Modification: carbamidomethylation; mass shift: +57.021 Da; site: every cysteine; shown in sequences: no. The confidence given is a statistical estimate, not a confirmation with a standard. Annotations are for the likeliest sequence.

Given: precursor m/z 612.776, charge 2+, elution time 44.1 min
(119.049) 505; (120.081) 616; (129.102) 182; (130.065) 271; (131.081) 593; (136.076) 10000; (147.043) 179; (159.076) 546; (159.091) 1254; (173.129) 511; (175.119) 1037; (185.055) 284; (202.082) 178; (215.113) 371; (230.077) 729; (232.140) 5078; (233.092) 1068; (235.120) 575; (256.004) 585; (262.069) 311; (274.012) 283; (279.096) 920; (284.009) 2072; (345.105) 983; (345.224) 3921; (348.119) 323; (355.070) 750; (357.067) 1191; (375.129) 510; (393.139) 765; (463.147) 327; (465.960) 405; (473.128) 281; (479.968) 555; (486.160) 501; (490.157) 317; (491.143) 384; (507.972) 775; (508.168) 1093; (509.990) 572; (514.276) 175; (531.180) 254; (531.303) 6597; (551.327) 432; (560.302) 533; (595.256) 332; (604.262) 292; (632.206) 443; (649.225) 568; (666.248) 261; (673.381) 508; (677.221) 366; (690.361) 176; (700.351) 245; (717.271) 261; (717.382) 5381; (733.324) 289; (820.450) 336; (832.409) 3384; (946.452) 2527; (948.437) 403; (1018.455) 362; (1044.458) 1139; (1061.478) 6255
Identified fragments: 175.119 y1 +R; 232.140 y2 +G; 345.224 y3 +I; 531.303 y4 +W; 717.382 y5 +W; 832.409 y6 +D; 946.452 y7 +N; 1061.478 y8 +N(+0.98); 279.096 b2 +YN(+0.98); 393.139 b3 +N; 508.168 b4 +D; 215.113 y2-NH3; 514.276 y4-NH3; 700.351 y5-NH3; 1044.458 y8-NH3; 262.069 b2-NH3; 375.129 b3-H2O; 490.157 b4-H2O; 491.143 b4-NH3; 677.221 b5-NH3; 604.262 p-NH3++; 202.082 int. N(+0.98)N-CO; 230.077 int. N(+0.98)N; 345.105 int. N(+0.98)ND; 531.180 int. N(+0.98)NDW; 136.076 imm Y; 159.091 imm W
Match: YN(+0.98)NDWWIGR
Certainty: very high, 99%
Share of listed intensity explained: 74%
Backbone bonds with an ion: 8 of 8
Observed mass: 1223.537 Da
Residues the ladder does not order: none

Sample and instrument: organism=Homo sapiens. The sample was digested using trypsin. These are HCD spectra.